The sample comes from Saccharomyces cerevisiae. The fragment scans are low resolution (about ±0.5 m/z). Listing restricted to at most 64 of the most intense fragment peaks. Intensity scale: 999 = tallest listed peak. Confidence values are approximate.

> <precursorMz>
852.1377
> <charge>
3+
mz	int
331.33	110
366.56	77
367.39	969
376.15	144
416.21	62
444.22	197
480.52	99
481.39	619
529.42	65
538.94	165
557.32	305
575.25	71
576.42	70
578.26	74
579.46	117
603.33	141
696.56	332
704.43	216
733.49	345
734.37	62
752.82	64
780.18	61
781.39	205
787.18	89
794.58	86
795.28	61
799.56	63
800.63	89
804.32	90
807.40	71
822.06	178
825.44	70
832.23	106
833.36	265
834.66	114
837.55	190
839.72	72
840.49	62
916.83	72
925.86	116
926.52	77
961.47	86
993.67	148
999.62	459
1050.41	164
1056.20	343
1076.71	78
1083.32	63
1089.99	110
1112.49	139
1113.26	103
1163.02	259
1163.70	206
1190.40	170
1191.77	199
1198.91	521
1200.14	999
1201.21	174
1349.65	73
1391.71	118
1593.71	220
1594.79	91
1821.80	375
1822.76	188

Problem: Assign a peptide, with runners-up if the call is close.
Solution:
#1 [TMT6plex]-TLLFEC[Carbamidomethyl]GIGEEDIDK[TMT6plex]K[TMT6plex], probability 0.99

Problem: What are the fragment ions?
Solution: y2 2+ (367.39), y1 (376.15), a2 (416.21), b2 (444.22), y4 2+ (481.39), a3 (529.42), y5 2+ (538.94), b3 (557.32), y6 2+ (603.33), y8 2+ (696.56), b4 (704.43), y2 (733.49), y2 M+1 (734.37), y9 2+ (752.82), y10 2+ (781.39), b5 (833.36), y12-H2O 2+ (916.83), y12 2+ (925.86), y4 (961.47), y13 2+ (999.62), b7 (1050.41), y14 2+ (1056.20), y5 (1076.71), b15 2+ (1089.99), y15 2+ (1112.49), b8 (1163.70), b10 (1349.65), y8 (1391.71), b12 (1593.71), b12 M+1 (1594.79), b14 (1821.80), b14 M+1 (1822.76)